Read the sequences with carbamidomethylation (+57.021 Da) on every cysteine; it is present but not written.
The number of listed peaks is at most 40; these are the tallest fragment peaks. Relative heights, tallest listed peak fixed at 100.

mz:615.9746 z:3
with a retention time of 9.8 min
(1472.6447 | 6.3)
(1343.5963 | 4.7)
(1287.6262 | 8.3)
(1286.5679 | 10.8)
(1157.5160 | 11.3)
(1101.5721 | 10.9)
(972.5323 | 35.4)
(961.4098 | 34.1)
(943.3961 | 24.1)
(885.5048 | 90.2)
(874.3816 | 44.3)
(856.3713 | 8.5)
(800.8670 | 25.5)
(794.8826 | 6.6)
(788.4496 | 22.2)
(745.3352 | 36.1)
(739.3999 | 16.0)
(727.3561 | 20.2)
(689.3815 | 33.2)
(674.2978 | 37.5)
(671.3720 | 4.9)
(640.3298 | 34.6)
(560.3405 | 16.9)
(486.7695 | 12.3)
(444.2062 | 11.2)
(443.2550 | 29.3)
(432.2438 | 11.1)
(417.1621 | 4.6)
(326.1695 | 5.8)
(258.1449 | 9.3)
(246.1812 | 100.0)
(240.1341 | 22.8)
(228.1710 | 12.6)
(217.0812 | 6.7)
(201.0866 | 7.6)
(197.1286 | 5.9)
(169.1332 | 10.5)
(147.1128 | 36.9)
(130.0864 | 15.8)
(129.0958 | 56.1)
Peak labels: 147.1128 -> y1 +K; 246.1812 -> y2 +V; 432.2438 -> y4 +AD; 560.3405 -> y5 +K; 689.3815 -> y6 +E; 788.4496 -> y7 +V; 885.5048 -> y8 +P; 443.2550 -> y8^2; 972.5323 -> y9 +S; 486.7695 -> y9^2; 1101.5721 -> y10 +E; 1287.6262 -> y12 +DA; 794.8826 -> y15^2 +AET; 258.1449 -> b2 +KE; 674.2978 -> b6; 745.3352 -> b7 +A; 874.3816 -> b8 +E; 961.4098 -> b9 +S; 1157.5160 -> b11 +PV; 1286.5679 -> b12 +E; 800.8670 -> b15^2 +KAD; 130.0864 -> y1-17; 228.1710 -> y2-18; 671.3720 -> y6-18; 240.1341 -> b2-18; 856.3713 -> b8-18; 943.3961 -> b9-18; 169.1332 -> internal-PV-28; 197.1286 -> internal-PV; 201.0866 -> internal-EA; 217.0812 -> internal-TD; 326.1695 -> internal-PVE; 417.1621 -> internal-AETD; 444.2062 -> internal-EKAD; 640.3298 -> internal-PVEKAD
Top candidate: KEAETDAESPVEKADVK, confident, 99%
PTMs: none
Precursor mass error: +0.9 ppm
Share of listed intensity explained: 89%
Backbone bonds with an ion: 12 of 16
From protein: AMP-activated protein kinase glycogen-binding domain-containing protein (SMACR_07073, A0A8S8ZLW7)
Organism: Sordaria macrospora
Neutral mass: 1844.902 Da
Residues the ladder does not order: K1-E2, A3-T5, A14-D15

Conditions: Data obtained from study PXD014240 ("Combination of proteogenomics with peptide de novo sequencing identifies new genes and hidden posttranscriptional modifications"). Taxonomy: Sordaria macrospora. The protease here was trypsin.